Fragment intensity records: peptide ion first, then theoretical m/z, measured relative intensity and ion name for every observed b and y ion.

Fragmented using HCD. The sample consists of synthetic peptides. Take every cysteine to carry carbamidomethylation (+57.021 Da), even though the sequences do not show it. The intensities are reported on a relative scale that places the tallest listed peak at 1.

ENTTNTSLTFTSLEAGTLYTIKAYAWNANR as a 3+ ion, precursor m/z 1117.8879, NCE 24
175.119 0.067 (y1);
244.093 0.110 (b2);
345.140 0.115 (b3);
446.188 0.076 (b4);
560.231 0.046 (b5);
654.346 0.076 (y11^2);
660.321 0.050 (y5);
661.279 0.125 (b6);
735.878 0.041 (y12^2);
861.395 0.075 (b8);
871.455 0.070 (y15^2);
894.422 0.057 (y7);
906.973 0.076 (y16^2);
962.443 0.109 (b9);
965.459 0.040 (y8);
971.495 0.100 (y17^2);
1071.553 0.168 (y19^2);
1122.076 0.279 (y20^2);
1195.611 0.299 (y21^2);
1246.134 0.609 (y22^2);
1302.677 0.209 (y23^2);
1346.193 0.235 (y24^2);
1346.671 1.000 (b25^2);
1396.716 0.178 (y25^2);
1410.675 0.039 (b13);
1453.738 0.111 (y26^2);
1496.732 0.045 (b27^2);
1504.262 0.083 (y27^2);
1554.786 0.066 (y28^2)

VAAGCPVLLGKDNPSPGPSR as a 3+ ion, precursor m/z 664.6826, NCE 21
171.113 0.323 (b2);
175.119 0.008 (y1);
242.150 0.099 (b3);
257.143 0.018 (y5^2);
299.171 0.040 (b4);
349.185 0.057 (y7^2);
359.204 0.007 (y3);
406.206 0.013 (y8^2);
459.202 0.213 (b5);
513.278 0.174 (y5);
527.767 0.012 (y10^2);
556.278 0.142 (y11^2);
591.321 0.016 (b12^2);
600.310 0.034 (y6);
612.820 0.096 (y12^2);
648.342 0.034 (b13^2);
655.323 0.071 (b7);
669.362 0.093 (y13^2);
696.869 0.017 (b14^2);
697.363 0.085 (y7);
718.896 0.030 (y14^2);
740.385 0.066 (b15^2);
767.423 1.000 (y15^2);
811.406 0.028 (y8);
847.438 0.135 (y16^2);
875.949 0.353 (y17^2);
881.491 0.033 (b9);
911.467 0.824 (y18^2);
946.986 0.231 (y19^2)

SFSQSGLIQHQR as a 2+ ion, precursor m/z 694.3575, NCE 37
175.119 0.193 (y1);
235.108 0.521 (b2);
303.178 0.231 (y2);
322.140 0.086 (b3);
426.246 0.018 (y7^2);
440.236 0.392 (y3);
450.198 0.017 (b4);
469.762 0.036 (y8^2);
537.230 0.016 (b5);
568.295 0.549 (y4);
577.307 0.070 (y10^2);
594.252 0.013 (b6);
681.379 0.483 (y5);
707.336 0.017 (b7);
794.463 0.153 (y6);
851.485 0.670 (y7);
938.517 1.000 (y8);
1066.575 0.197 (y9);
1153.607 0.404 (y10)

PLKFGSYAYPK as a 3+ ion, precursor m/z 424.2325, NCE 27
147.113 0.443 (y1);
211.144 0.150 (b2);
244.166 1.000 (y2);
321.168 0.075 (y5^2);
339.239 0.068 (b3);
397.216 0.072 (b7^2);
407.229 0.253 (y3);
432.734 0.177 (b8^2);
478.266 0.458 (y4);
514.266 0.132 (b9^2);
530.777 0.339 (y9^2);
587.319 0.409 (y10^2);
641.329 0.120 (y5);
728.361 0.064 (y6);
785.383 0.172 (y7);
864.461 0.207 (b8);
932.451 0.400 (y8);
1027.525 0.074 (b9)

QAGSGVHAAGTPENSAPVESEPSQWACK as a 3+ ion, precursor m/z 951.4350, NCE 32
147.113 0.048 (y1);
200.103 0.056 (b2);
257.124 0.017 (b3);
307.143 0.201 (y2);
344.156 0.006 (b4);
378.181 0.191 (y3);
401.178 0.012 (b5);
438.705 0.054 (y7^2);
469.228 0.012 (b11^2);
500.246 0.052 (b6);
517.754 0.009 (b12^2);
564.260 0.233 (y4);
582.276 0.049 (b13^2);
611.264 0.015 (y10^2);
637.305 0.069 (b7);
639.297 0.068 (b14^2);
660.798 0.008 (y11^2);
682.813 0.063 (b15^2);
692.318 0.122 (y5);
708.342 0.092 (b8);
709.324 0.321 (y12^2);
718.332 0.033 (b16^2);
744.843 0.028 (y13^2);
766.858 0.011 (b17^2);
779.379 0.132 (b9);
816.392 0.012 (b18^2);
836.401 0.055 (b10);
876.403 1.000 (y7);
937.449 0.231 (b11);
958.428 0.011 (y17^2);
1005.446 0.103 (y8);
1092.478 0.285 (y9);
1108.500 0.007 (y21^2);
1163.544 0.056 (b13);
1221.521 0.268 (y10);
1277.587 0.018 (b14);
1320.589 0.078 (y11);
1364.619 0.028 (b15);
1417.642 0.575 (y12);
1435.656 0.132 (b16);
1488.679 0.031 (y13);
1575.711 0.011 (y14)

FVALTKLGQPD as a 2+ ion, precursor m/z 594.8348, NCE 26
134.045 0.006 (y1);
231.098 0.544 (y2);
247.144 0.465 (b2);
318.181 0.287 (b3);
359.156 0.008 (y3);
431.265 0.037 (b4);
436.248 0.006 (y8^2);
471.766 0.008 (y9^2);
479.790 0.005 (b9^2);
521.301 0.010 (y10^2);
528.316 0.067 (b10^2);
532.313 0.029 (b5);
657.357 0.098 (y6);
660.408 0.012 (b6);
758.404 0.384 (y7);
773.492 0.037 (b7);
830.513 0.022 (b8);
871.488 0.230 (y8);
942.525 1.000 (y9);
958.572 0.262 (b9);
1041.594 0.028 (y10)

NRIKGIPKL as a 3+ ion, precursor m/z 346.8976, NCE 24
132.102 0.474 (y1);
179.128 0.041 (y3^2);
256.669 0.035 (b4^2);
260.197 0.111 (y2);
271.151 0.260 (b2);
285.180 0.074 (b5^2);
328.229 0.280 (y6^2);
341.722 0.323 (b6^2);
357.250 1.000 (y3);
384.235 0.287 (b3);
384.771 0.023 (y7^2);
390.248 0.241 (b7^2);
454.295 0.736 (b8^2);
470.334 0.047 (y4);
512.330 0.309 (b4);
527.355 0.297 (y5);
569.352 0.173 (b5);
655.450 0.097 (y6);
682.436 0.631 (b6)

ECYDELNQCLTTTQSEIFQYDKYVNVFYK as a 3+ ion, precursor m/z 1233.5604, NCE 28
147.113 0.302 (y1);
290.081 0.960 (b2);
310.176 0.762 (y2);
453.144 0.106 (b3);
457.245 1.000 (y3);
556.313 0.248 (y4);
568.171 0.413 (b4);
670.356 0.622 (y5);
697.213 0.403 (b5);
769.424 0.305 (y6);
807.404 0.211 (y12^2);
810.297 0.234 (b6);
863.946 0.119 (y13^2);
924.340 0.113 (b7);
928.467 0.073 (y14^2);
932.488 0.310 (y7);
971.983 0.251 (y15^2);
1036.012 0.091 (y16^2);
1052.399 0.117 (b8);
1060.583 0.365 (y8);
1086.536 0.220 (y17^2);
1137.060 0.271 (y18^2);
1175.609 0.330 (y9);
1187.584 0.447 (y19^2);
1244.126 0.185 (y20^2);
1324.141 0.222 (y21^2);
1338.673 0.318 (y10);
1388.170 0.186 (y22^2);
1445.192 0.233 (y23^2);
1466.731 0.208 (y11);
1501.734 0.124 (y24^2);
1613.800 0.261 (y12);
1726.884 0.122 (y13)

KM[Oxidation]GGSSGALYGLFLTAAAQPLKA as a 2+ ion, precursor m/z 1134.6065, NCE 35
218.150 0.566 (y2);
276.138 0.073 (b2);
331.234 0.071 (y3);
333.159 0.011 (b3);
390.181 0.013 (b4);
428.287 1.000 (y4);
477.213 0.023 (b5);
513.240 0.039 (b11^2);
556.345 0.067 (y5);
564.245 0.035 (b6);
569.782 0.054 (b12^2);
621.266 0.024 (b7);
627.382 0.122 (y6);
643.316 0.082 (b13^2);
692.303 0.088 (b8);
698.420 0.123 (y7);
699.858 0.028 (b14^2);
750.382 0.045 (b15^2);
769.457 0.078 (y8);
785.900 0.031 (b16^2);
805.387 0.117 (b9);
821.419 0.027 (b17^2);
870.504 0.200 (y9);
968.451 0.085 (b10);
983.588 0.091 (y10);
1025.472 0.035 (b11);
1130.657 0.115 (y11);
1138.556 0.077 (b12);
1243.741 0.028 (y12);
1285.625 0.030 (b13);
1300.762 0.111 (y13);
1398.709 0.021 (b14);
1463.826 0.053 (y14)

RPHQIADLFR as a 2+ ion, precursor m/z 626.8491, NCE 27
175.119 0.357 (y1);
254.161 0.144 (b2);
409.717 0.072 (b7^2);
435.271 1.000 (y3);
466.259 0.084 (b8^2);
500.272 0.095 (y8^2);
548.799 0.046 (y9^2);
818.427 0.976 (b7);
931.511 0.086 (b8);
999.537 0.116 (y8);
1078.579 0.219 (b9);
1096.590 0.253 (y9)

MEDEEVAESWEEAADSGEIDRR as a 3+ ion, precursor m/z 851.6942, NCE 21
261.090 0.359 (b2);
331.220 0.041 (y2);
376.117 0.127 (b3);
505.160 0.088 (b4);
634.202 0.167 (b5);
733.271 0.151 (b6);
767.350 0.102 (y13^2);
804.308 0.053 (b7);
810.866 0.133 (y14^2);
875.387 0.310 (y15^2);
910.906 1.000 (y16^2);
960.440 0.593 (y17^2);
1024.961 0.305 (y18^2);
1089.483 0.158 (y19^2);
1146.996 0.600 (y20^2);
1211.517 0.136 (y21^2)